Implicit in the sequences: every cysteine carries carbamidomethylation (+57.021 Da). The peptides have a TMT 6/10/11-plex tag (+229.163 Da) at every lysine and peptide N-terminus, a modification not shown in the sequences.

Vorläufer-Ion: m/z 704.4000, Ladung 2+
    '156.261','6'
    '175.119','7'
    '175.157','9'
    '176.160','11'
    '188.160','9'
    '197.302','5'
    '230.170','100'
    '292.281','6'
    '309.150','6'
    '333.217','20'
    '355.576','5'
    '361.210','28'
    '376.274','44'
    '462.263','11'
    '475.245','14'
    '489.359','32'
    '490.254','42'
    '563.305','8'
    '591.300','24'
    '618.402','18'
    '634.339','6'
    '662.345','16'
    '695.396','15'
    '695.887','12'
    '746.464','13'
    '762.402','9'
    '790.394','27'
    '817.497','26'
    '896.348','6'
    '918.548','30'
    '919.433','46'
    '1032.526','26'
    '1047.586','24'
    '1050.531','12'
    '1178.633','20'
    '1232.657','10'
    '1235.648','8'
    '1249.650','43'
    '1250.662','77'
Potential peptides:
1) METAQELK	confident
Mods: only the fixed ones; Theoretical neutral mass: 1406.7845 Da; Matched intensity: 69%; Cleavages seen: 7 of 7; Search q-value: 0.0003; Species: Gallus gallus; Order taken from the database: none
Labelled peaks:
230.17,cleaved tag
333.22,a1
361.21,b1
376.27,y1
462.26,a2
489.36,y2
490.25,b2
563.31,a3
591.30,b3
618.40,y3
634.34,a4
662.35,b4
695.40,precursor-H2O²⁺
695.89,precursor-NH3²⁺
746.46,y4
762.40,a5
790.39,b5
817.50,y5
918.55,y6
919.43,b6
1032.53,b7
1047.59,y7

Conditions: Origin (species): Gallus gallus. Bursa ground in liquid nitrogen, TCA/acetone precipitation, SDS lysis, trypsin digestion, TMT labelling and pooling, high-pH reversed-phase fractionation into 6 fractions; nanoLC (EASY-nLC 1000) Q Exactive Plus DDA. The sample: strain: specific-pathogen-free chicken; material: bursa of Fabricius; fraction: 8. Protease for the digest: trypsin. Measured on Q Exactive Plus (HCD).